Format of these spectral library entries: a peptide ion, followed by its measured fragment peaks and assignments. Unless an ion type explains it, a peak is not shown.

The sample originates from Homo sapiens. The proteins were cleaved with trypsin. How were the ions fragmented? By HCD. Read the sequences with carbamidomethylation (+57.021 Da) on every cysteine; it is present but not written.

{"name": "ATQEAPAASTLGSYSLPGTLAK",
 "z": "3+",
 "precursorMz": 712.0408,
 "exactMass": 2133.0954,
 "mz_array": [136.08, 145.10, 147.11, 155.08, 169.10, 173.09, 218.15, 230.11, 240.13, 256.13, 258.11, 283.14, 293.68, 301.15, 327.17, 329.15, 331.23, 369.21, 428.21, 430.19, 483.22, 484.21, 501.23, 568.35, 586.36, 651.31, 669.32, 699.44, 722.34, 740.36, 786.47, 808.44, 809.37, 817.44, 817.95, 827.39, 910.43, 928.44, 949.53, 1036.57, 1075.58, 1093.59, 1167.56, 1206.68],
 "intensity_array": [199, 40, 36, 66, 50, 64, 58, 54, 94, 43, 68, 95, 62, 36, 43, 95, 48, 39, 31, 136, 99, 37, 240, 62, 1000, 31, 96, 190, 34, 126, 436, 37, 47, 39, 45, 39, 100, 42, 180, 142, 95, 531, 37, 61],
 "assignment": ["imm Y", "a2", "y1", "b2-H2O", "int AP", "b2", "y2", "int TQ", "int APA", "int PGT", "int QE", "b3-H2O", "y6++", "b3", "int PAAS", "int QEA", "y3", "int LPGT", "int PAAST", "b4", "b5-H2O", "b5-NH3", "b5", "y6-H2O", "y6", "b7-H2O", "b7", "y7", "b8-H2O", "b8", "y8", "y17-H2O++", "b9-H2O", "y17++", "y17++ M+1", "b9", "b10-H2O", "b10", "y9", "y10", "y11-H2O", "y11", "b13-H2O", "y12"]}
Estimated confidence: secure, 99%